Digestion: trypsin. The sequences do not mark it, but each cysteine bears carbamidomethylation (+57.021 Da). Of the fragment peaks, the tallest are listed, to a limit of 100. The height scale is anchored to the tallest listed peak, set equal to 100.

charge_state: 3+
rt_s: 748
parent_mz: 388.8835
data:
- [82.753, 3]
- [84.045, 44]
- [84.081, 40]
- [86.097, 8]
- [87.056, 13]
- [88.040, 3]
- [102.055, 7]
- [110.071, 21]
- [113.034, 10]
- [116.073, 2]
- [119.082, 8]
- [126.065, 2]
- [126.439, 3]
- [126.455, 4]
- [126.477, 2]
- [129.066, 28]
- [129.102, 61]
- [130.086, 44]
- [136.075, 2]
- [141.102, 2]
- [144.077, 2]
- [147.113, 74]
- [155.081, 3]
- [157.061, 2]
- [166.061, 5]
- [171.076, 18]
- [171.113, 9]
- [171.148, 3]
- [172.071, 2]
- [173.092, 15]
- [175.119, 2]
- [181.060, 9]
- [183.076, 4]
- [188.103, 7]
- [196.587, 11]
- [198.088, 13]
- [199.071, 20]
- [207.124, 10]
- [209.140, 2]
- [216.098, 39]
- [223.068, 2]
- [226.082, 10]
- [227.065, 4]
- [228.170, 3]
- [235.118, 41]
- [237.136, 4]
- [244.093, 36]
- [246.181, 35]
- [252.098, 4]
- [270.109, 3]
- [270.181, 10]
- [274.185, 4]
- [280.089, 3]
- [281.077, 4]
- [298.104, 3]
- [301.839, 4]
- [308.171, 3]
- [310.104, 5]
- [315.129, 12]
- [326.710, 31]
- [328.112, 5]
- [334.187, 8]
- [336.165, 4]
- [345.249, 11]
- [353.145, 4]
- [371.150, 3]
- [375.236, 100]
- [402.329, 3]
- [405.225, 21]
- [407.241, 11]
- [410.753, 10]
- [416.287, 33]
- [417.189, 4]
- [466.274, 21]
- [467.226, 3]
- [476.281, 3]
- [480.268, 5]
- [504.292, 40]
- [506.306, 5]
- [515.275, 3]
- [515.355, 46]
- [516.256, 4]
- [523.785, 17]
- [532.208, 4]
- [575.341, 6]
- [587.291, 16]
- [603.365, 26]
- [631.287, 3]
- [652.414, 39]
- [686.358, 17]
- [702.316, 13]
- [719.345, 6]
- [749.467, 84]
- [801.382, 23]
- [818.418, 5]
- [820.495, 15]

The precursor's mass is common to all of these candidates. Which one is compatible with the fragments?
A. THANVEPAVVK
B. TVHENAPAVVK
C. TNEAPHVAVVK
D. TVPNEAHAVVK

C fits best.

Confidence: 0.99
Assigned peaks: y7^2 375.236, y7 749.467, y1 147.113, y1-H2O 129.102, y5 515.355, imm(E-H2O) 84.045, y1-NH3 130.086, internal PH 235.118, imm(K-NH3) 84.081, internal PHVAV 504.292, y6 652.414, b2 216.098, internal NE 244.093, y2 246.181, y4 416.287, y6^2 326.710, internal PHVAVV 603.365, imm(H) 110.071, y9-H2O^2 466.274, internal APHV 405.225, b2-NH3 199.071, y10-NH3^2 523.785, imm(N) 87.056, b2-H2O 198.088, internal NEA 315.129, internal HVAV 407.241, y3 345.249, y8^2 410.753, internal NE-H2O 226.082, internal PH-CO 207.124, internal VAV 270.181, internal VA 171.113, internal PHV 334.187, imm(E) 102.055, a2 188.103, b3-NH3 328.112, internal HV 237.136, y2-H2O 228.170, internal HVA 308.171, internal HV-CO 209.140